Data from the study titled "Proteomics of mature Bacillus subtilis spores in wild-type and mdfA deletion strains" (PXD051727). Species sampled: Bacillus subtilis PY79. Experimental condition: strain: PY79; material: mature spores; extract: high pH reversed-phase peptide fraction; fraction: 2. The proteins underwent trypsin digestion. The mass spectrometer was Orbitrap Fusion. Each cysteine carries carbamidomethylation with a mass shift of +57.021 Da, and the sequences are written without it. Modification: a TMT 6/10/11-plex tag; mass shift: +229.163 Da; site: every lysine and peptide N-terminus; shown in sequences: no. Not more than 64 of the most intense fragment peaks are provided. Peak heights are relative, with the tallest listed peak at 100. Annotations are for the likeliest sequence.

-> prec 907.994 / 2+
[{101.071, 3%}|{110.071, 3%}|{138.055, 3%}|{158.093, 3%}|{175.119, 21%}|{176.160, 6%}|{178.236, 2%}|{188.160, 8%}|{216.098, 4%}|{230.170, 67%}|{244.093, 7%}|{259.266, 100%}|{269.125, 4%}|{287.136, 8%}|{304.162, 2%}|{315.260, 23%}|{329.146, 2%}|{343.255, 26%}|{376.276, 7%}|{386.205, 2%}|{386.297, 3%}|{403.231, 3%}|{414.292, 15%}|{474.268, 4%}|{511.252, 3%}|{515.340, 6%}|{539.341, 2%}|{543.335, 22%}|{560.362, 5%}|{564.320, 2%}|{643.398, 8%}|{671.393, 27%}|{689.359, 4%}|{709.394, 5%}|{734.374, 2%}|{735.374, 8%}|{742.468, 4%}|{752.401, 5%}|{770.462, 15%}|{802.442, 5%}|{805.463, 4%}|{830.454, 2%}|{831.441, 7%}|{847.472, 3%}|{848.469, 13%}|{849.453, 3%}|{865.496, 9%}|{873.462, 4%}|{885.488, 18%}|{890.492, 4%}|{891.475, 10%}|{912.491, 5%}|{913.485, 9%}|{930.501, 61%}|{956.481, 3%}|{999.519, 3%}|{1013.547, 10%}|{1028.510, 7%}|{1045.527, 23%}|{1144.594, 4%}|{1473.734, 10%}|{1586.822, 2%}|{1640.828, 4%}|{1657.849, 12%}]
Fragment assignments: 175.12 y1+ +R | 304.16 y2+ +E | 403.23 y3+ +V | 474.27 y4+ +A | 689.36 y6+ +SQ | 802.44 y7+ +L | 930.50 y8+ +Q | 1045.53 y9+ +N[Deamidated] | 1144.59 y10+ +V | 343.26 b1+ +I | 414.29 b2+ +A | 543.34 b3+ +E | 671.39 b4+ +Q | 770.46 b5+ +V | 885.49 b6+ +N[Deamidated] | 1013.55 b7+ +Q | 158.09 y1-NH3+ | 287.14 y2-NH3+ | 386.21 y3-NH3+ | 912.49 y8-H2O+ | 1028.51 y9-NH3+ | 315.26 a1+ | 386.30 a2+ | 515.34 a3+ | 643.40 a4+ | 742.47 a5+ | 216.10 SQ internal | 244.09 N[Deamidated]Q internal | 329.15 AEQ internal | 101.07 imm(Q) | 230.17 whole tag
Top hit: IAEQVN[Deamidated]QLSQAVER (confident, 99%)
PTMs: deamidation on N6
Matched intensity: 61%
Bond coverage: 12 of 13
Protein match: Protein YxeE (yxeE, P54944)
Species: Bacillus subtilis
Measured neutral mass: 1813.973 Da
Order not shown by the fragments: S9-Q10